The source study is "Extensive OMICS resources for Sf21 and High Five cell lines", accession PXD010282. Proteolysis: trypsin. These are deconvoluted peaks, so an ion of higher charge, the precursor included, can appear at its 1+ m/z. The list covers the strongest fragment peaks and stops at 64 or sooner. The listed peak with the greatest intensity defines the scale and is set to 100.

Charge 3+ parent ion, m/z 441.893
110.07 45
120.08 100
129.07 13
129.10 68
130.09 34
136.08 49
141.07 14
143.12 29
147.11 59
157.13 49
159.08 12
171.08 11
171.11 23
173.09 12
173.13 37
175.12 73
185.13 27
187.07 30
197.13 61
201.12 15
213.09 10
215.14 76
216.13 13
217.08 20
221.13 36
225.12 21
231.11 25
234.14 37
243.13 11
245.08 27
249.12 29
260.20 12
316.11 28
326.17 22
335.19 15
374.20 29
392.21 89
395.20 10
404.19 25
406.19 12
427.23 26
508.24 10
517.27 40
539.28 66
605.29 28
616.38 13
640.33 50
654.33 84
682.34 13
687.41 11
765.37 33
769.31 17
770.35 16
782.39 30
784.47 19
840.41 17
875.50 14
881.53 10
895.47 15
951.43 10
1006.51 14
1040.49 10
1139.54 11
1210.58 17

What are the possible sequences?
* IADELQHINDR | 0.99

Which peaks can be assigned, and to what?
y1+ = 175.12 | y3+ = 404.19 | y4+ = 517.27 | y5+ = 654.33 | y6+ = 782.39 | y7+ = 895.47 | y9+ = 1139.54 | y10+ = 1210.58 | b2+ = 185.13 | y6-NH3+ = 765.37 | y8-H2O+ = 1006.51 | a2+ = 157.13 | int ADE = 316.11 | imm. H = 110.07

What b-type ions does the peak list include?
b2.

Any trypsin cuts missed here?
No.

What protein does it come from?
Spectrin beta chain, non-erythrocytic 1 (LOC118278469, A0A9R0E5Y1, Spodoptera frugiperda), residues 2251 to 2261 (not unique: other genes encoding it, 1).

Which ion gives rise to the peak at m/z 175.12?
For m/z 175.12, the assignment is y1+: the last residue (R), charge 1+.